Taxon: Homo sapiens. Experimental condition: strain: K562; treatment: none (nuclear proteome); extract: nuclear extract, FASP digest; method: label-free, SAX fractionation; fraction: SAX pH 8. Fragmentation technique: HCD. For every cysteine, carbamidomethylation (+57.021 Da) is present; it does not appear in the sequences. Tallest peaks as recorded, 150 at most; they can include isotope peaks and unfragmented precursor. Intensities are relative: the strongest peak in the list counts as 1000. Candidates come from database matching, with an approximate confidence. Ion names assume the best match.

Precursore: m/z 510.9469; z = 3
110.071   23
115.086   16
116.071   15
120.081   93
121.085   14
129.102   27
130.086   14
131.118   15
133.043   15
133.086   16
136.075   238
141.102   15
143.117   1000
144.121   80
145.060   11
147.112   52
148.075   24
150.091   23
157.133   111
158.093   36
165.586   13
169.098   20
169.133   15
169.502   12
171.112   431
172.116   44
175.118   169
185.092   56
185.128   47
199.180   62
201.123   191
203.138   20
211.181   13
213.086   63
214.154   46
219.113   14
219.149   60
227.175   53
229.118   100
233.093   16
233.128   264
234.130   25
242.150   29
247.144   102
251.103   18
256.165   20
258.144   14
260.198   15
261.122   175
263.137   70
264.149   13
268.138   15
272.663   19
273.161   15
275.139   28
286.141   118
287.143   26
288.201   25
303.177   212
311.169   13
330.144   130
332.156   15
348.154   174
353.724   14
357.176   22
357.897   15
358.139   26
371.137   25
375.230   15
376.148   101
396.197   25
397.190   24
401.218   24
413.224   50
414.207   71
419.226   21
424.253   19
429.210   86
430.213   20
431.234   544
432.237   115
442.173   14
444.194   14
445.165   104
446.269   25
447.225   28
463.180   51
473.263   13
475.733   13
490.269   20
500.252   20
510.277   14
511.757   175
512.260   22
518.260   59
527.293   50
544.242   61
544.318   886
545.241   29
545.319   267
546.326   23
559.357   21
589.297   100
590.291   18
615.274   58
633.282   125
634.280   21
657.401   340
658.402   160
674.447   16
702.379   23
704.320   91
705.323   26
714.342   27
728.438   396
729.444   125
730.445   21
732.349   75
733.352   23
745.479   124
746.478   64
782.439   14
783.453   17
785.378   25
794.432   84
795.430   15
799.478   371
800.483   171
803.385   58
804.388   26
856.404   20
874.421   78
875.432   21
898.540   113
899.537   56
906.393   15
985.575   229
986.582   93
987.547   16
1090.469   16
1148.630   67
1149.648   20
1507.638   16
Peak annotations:
175.118 → y1
303.177 → y2
431.234 → y3
544.318 → y4
272.663 → y4(2+)
657.401 → y5
728.438 → y6
799.478 → y7
898.540 → y8
985.575 → y9
1148.630 → y10
171.112 → b2
286.141 → b3
633.282 → b6
732.349 → b7
803.385 → b8
874.421 → b9
158.093 → y1-17
413.224 → y3-18
414.207 → y3-17
527.293 → y4-17
264.149 → y4-17(2+)
782.439 → y7-17
615.274 → b6-18
714.342 → b7-18
785.378 → b8-18
143.117 → a2
258.144 → a3
157.133 → internal AI-28
185.092 → internal DP-28
185.128 → internal AI
199.180 → internal IL-28
201.123 → internal LD-28
213.086 → internal DP
214.154 → internal LQ-28
227.175 → internal IL
229.118 → internal LD
233.093 → internal YS-18
233.128 → internal PY-28
242.150 → internal LQ
251.103 → internal YS
256.165 → internal AAI
261.122 → internal PY
330.144 → internal PYS-18
348.154 → internal PYS
376.148 → internal DPY
447.225 → internal PYSV
463.180 → internal DPYS
518.260 → internal PYSVA
589.297 → internal PYSVAA
136.075 → immonium Y
144.121 → a2 iso1
172.116 → b2 iso1
234.130 → internal PY-28 iso1
287.143 → b3 iso1
432.237 → y3 iso1
545.319 → y4 iso1
546.326 → y4 iso2
634.280 → b6 iso1
658.402 → y5 iso1
729.444 → y6 iso1
730.445 → y6 iso2
733.352 → b7 iso1
800.483 → y7 iso1
804.388 → b8 iso1
875.432 → b9 iso1
899.537 → y8 iso1
986.582 → y9 iso1
Call: GLDPYSVAAILQQR (near certain)
Modifications: none
Intensity explained: 80%
Cleavages seen: 12 of 13
From protein: Eukaryotic translation initiation factor 2D (EIF2D, P41214)
Organism: Homo sapiens
Order not fixed by the main ion series: G1-L2